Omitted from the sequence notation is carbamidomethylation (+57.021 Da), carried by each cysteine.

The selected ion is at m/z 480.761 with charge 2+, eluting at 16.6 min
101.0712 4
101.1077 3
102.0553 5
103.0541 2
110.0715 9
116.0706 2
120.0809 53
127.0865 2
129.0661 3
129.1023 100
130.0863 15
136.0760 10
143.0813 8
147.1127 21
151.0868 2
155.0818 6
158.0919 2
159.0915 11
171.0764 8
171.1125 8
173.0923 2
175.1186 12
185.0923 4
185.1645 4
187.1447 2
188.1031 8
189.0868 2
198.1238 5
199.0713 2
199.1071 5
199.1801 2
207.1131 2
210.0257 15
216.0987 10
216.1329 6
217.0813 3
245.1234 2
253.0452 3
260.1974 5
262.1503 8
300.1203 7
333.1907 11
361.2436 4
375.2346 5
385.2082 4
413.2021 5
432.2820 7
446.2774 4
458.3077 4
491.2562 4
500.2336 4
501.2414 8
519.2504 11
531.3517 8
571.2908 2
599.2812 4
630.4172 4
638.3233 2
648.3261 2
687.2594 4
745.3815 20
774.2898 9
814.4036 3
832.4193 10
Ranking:
* KSPSDLWK (prob. 99%)
Modified residues: none
Chemical formula: C44H69N11O13
Theoretical neutral mass: 959.5076 Da
Cleavages seen: 6 of 7
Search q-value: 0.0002
Precursor neutral mass: 959.507 Da
Peaks accounted for: [(101.1077, "a_1"), (129.1023, "y_1-H2O"), (130.0863, "y_1-NH3"), (147.1127, "y_1"), (159.0915, "immonium W"), (198.1238, "b_2-H2O"), (199.1071, "b_2-NH3"), (216.1329, "b_2"), (333.1907, "y_2"), (413.2021, "int PSDL"), (446.2774, "y_3"), (599.2812, "int PSDLW"), (648.3261, "y_5"), (745.3815, "y_6"), (814.4036, "b_7"), (832.4193, "y_7")]

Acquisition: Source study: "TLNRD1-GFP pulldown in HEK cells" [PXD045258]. Species sampled: Homo sapiens. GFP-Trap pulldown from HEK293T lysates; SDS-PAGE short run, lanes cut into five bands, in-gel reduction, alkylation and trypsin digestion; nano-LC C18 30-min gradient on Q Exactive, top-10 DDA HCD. Sample conditions: strain: HEK293T; material: cell lysate; genotype: transient expression of GFP; treatment: GFP bait (control); medium: DMEM with 10% fetal bovine serum; extract: GFP-Trap pulldown. The digest was prepared with trypsin. Tandem mass spectra were obtained on Orbitrap Fusion Lumos by means of HCD fragmentation.